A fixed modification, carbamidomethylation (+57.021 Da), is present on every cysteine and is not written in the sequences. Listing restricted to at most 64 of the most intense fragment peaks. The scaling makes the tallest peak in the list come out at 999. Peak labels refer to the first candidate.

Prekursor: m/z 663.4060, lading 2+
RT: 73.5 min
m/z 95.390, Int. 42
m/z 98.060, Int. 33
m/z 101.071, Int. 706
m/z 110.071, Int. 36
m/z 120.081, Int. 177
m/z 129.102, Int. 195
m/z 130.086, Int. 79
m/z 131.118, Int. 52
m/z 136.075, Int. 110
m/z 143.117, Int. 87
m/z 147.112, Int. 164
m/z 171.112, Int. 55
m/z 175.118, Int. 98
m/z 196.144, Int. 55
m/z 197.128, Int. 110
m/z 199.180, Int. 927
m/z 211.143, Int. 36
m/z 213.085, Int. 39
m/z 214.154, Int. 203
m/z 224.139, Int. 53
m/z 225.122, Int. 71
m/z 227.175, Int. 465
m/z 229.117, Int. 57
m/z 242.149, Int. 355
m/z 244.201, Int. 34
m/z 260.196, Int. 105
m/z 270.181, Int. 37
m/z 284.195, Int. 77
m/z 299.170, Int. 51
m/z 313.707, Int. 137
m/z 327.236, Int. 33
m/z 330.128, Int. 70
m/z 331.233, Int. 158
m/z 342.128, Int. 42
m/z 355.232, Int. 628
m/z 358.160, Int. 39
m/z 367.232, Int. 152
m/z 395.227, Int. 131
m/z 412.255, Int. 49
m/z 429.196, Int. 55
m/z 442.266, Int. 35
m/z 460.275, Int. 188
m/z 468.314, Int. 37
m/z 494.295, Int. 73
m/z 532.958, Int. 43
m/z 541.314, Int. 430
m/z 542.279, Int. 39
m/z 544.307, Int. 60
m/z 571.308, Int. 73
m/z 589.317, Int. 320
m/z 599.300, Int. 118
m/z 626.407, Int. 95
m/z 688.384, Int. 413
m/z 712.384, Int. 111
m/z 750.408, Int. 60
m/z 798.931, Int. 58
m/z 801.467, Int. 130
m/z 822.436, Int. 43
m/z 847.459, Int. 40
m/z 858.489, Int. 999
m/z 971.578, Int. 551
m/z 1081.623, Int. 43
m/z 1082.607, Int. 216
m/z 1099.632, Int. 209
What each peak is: 858.49 y8, 199.18 a2, 101.07 immonium Q, 355.23 b3, 971.58 y9, 227.18 b2, 541.31 y10-H2O++, 688.38 y6, 242.15 internal LQ, 589.32 y5, 1082.61 y10-NH3, 1099.63 y10, 214.15 internal LQ-CO, 129.10 y1-H2O, 460.28 y4, 147.11 y1, 331.23 y3, 801.47 y7, 260.20 y2, 143.12 internal LG-CO, 130.09 y1-NH3, 284.20 internal LGL, 571.31 y5-H2O, 330.13 internal EEA, 229.12 internal VE, 171.11 internal LG, 429.20 internal VEEA, 299.17 internal QLG, 412.26 internal LQLG, 1081.62 y10-H2O, 358.16 internal VEE, 468.31 b4, 270.18 internal GLV, 442.27 y4-H2O, 327.24 a3
Candidate: LLQLGLVEEALK [secure, 99%]
Formula: C61H108N14O18
Mass error: +0.6 ppm
Bonds covered: 10 of 11
Measured neutral mass: 1324.797 Da
Order taken from the database: none

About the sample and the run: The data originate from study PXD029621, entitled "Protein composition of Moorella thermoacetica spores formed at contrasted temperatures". Sample from Moorella thermoacetica ATCC 39073. Sample conditions: strain: ATCC 39073; material: spores; treatment: sporulation at 55 °C; medium: meat liver agar; extract: total spore protein extract. For digestion, trypsin was used. MS instrument: Exactive Plus | fragmentation: HCD.